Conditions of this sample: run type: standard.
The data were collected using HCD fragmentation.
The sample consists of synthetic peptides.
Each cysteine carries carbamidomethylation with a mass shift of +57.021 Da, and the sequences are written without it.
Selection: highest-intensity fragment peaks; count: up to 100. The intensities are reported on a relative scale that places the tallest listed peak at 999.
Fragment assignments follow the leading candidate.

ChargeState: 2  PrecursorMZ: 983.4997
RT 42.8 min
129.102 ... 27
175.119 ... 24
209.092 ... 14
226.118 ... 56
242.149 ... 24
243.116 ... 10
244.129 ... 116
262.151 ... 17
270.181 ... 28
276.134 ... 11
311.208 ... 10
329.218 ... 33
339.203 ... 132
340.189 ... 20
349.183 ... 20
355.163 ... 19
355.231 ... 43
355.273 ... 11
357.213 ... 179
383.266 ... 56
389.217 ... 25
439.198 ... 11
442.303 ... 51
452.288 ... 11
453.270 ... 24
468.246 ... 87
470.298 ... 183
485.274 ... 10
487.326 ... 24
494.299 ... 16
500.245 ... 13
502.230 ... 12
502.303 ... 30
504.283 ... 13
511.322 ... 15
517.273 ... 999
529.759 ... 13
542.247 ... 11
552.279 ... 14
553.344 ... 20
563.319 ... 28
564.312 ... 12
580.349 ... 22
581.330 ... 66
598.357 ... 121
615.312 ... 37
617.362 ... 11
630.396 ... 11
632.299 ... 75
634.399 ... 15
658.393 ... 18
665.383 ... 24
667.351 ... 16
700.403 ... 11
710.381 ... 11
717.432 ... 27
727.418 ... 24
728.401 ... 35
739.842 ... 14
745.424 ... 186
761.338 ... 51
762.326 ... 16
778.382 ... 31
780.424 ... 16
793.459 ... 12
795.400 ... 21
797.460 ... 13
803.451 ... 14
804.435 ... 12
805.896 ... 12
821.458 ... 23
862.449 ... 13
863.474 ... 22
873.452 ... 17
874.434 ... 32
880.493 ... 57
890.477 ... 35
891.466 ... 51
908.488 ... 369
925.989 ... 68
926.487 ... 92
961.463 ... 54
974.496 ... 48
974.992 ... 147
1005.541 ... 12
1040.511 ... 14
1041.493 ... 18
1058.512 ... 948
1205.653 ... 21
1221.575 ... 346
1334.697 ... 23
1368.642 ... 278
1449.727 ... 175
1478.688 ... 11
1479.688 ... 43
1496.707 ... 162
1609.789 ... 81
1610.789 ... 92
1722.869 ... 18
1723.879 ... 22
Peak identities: 175.119 -> y1 +R, 262.151 -> y2 +S, 349.183 -> y3 +S, 517.273 -> y5 +PA, 632.299 -> y6 +D, 761.338 -> y7 +E, 874.434 -> y8 +L, 961.463 -> y9 +S, 1058.512 -> y10 +P, 529.759 -> y10^2+, 1221.575 -> y11 +Y, 1368.642 -> y12 +F, 1496.707 -> y13 +Q, 1609.789 -> y14 +L, 1722.869 -> y15 +L, 925.989 -> y16^2+ +K, 244.129 -> b2 +DK, 357.213 -> b3 +L, 470.298 -> b4 +L, 598.357 -> b5 +Q, 745.424 -> b6 +F, 908.488 -> b7 +Y, 1005.541 -> b8 +P, 1205.653 -> b10 +SL, 1334.697 -> b11 +E, 1449.727 -> b12 +D, 500.245 -> y5-17, 1040.511 -> y10-18, 1041.493 -> y10-17, 1478.688 -> y13-18, 1479.688 -> y13-17, 739.842 -> y13-18^2+, 226.118 -> b2-18, 339.203 -> b3-18, 340.189 -> b3-17, 452.288 -> b4-18, 453.270 -> b4-17, 580.349 -> b5-18, 581.330 -> b5-17, 727.418 -> b6-18, 728.401 -> b6-17, 890.477 -> b7-18, 891.466 -> b7-17, 329.218 -> a3, 442.303 -> a4, 717.432 -> a6, 880.493 -> a7, 974.496 -> precursor-18^2+, 974.992 -> precursor-17^2+, 242.149 -> int. LQ, 276.134 -> int. QF, 355.273 -> int. KLL, 389.217 -> int. LQF, 439.198 -> int. QFY, 502.303 -> int. LLQF, 542.247 -> int. PSLED, 552.279 -> int. LQFY, 926.487 -> y16^2+ M+1, 1610.789 -> y14 M+1, 1723.879 -> y15 M+1
Top hit: DKLLQFYPSLEDPASSR
How sure: high
Modifications: none | Molecular formula: C88H136N22O29